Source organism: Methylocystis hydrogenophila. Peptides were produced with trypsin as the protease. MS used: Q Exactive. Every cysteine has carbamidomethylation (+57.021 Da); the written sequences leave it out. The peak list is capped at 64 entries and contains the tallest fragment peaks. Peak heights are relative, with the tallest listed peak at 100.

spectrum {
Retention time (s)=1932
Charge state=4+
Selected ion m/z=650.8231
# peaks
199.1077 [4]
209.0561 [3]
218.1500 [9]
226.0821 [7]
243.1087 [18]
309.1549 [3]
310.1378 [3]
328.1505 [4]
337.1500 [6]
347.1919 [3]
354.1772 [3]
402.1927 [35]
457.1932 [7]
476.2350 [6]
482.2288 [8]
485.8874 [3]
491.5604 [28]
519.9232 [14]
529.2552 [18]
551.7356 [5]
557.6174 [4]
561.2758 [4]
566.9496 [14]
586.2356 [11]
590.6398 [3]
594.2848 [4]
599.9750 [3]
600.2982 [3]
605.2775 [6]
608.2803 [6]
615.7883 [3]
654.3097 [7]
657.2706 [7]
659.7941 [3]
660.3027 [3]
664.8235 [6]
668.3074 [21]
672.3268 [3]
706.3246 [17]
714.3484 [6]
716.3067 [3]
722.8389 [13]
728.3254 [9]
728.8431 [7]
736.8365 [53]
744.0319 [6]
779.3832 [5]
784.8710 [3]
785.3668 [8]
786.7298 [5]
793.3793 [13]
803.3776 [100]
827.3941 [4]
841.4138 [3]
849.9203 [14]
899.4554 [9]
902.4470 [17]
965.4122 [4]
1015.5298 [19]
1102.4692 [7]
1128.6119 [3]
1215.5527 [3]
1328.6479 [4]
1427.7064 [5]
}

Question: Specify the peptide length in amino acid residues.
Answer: Residues: 22.

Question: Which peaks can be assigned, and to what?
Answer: y2 +AK at 218.15, y3 +E at 347.19, y4 +E at 476.24, y5 +E at 605.28, y6 +T at 706.32, y7 +P at 803.38, y7^2+ at 402.19, y8 +V at 902.45, y9 +L at 1015.53, y10 +I at 1128.61, y19^3+ at 744.03, y20^3+ +K at 786.73, b2 +NQ at 243.11, b7 at 827.39, b11^2+ at 668.31, b12^2+ +H at 736.84, b12^3+ at 491.56, b13^2+ +I at 793.38, b13^3+ at 529.26, b14^2+ +L at 849.92, b14^3+ at 566.95, b15^2+ +V at 899.46, b15^3+ at 599.98, y7-H2O at 785.37, b2-NH3 at 226.08, b3-NH3 at 354.18, b11-NH3^2+ at 659.79, b12-NH3^2+ at 728.33, b13-NH3^2+ at 784.87, b14-NH3^2+ at 841.41, internal PT at 199.11, internal PET-H2O at 310.14, internal PET at 328.15, internal PETE at 457.19, internal PTEEE at 586.24, internal PTEEEA at 657.27

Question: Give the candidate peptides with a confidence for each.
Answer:
1) NQKPETEYHAHHILVPTEEEAK (99%)

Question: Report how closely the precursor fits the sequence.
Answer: The calculated m/z is 650.8239, so the error is -1.3 ppm.

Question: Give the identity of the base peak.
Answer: m/z 803.3776 is labelled y7, which refers to the last 7 residues (PTEEEAK), charge 1+.

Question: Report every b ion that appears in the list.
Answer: b2, b7, b11, b12, b13, b14 and b15.

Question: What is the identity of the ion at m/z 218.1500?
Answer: That peak, m/z 218.1500, is y2: the last 2 residues (AK), charge 1+.